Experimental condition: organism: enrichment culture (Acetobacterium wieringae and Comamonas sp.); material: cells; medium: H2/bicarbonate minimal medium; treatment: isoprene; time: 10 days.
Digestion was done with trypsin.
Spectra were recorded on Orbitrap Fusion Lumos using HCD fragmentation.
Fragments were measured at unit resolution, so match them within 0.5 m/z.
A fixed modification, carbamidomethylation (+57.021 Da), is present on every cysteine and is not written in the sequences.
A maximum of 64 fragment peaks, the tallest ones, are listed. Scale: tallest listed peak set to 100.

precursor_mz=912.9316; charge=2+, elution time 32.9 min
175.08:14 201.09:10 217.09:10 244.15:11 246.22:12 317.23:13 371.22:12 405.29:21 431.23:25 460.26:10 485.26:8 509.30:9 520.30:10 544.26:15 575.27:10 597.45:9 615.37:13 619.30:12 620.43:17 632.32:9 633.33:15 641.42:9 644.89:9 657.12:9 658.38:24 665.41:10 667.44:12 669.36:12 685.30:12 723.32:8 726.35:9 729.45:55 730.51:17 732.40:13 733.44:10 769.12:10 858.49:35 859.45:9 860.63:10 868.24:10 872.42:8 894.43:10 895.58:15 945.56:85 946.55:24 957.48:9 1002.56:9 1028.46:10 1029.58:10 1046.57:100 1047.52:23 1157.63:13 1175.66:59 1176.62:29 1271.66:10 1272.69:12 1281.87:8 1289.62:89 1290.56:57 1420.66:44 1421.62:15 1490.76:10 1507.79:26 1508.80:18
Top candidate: LGFSMNETSEANINAAR, probability 99%
PTMs: none
Monoisotopic mass: 1823.8472 Da
Precursor error: +0.8 ppm
Bonds covered: 14 of 16
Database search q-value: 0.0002
Neutral mass: 1823.849 Da
Order not fixed by the main ion series: L1-F3
Fragment matches:
- 175.08: y_1
- 246.22: y_2
- 317.23: y_3
- 405.29: b_4
- 431.23: y_4
- 544.26: y_5
- 632.32: b_6-H2O
- 633.33: b_6-NH3
- 641.42: y_6-NH3
- 658.38: y_6
- 729.45: y_7
- 730.51: y_7 isotope
- 858.49: y_8
- 859.45: y_8 isotope
- 945.56: y_9
- 946.55: y_9 isotope
- 1046.57: y_10
- 1047.52: y_10 isotope
- 1157.63: y_11-H2O
- 1175.66: y_11
- 1176.62: y_11 isotope
- 1271.66: y_12-H2O
- 1289.62: y_12
- 1290.56: y_12 isotope
- 1420.66: y_13
- 1421.62: y_13 isotope
- 1490.76: b_14-H2O or y_14-NH3
- 1507.79: y_14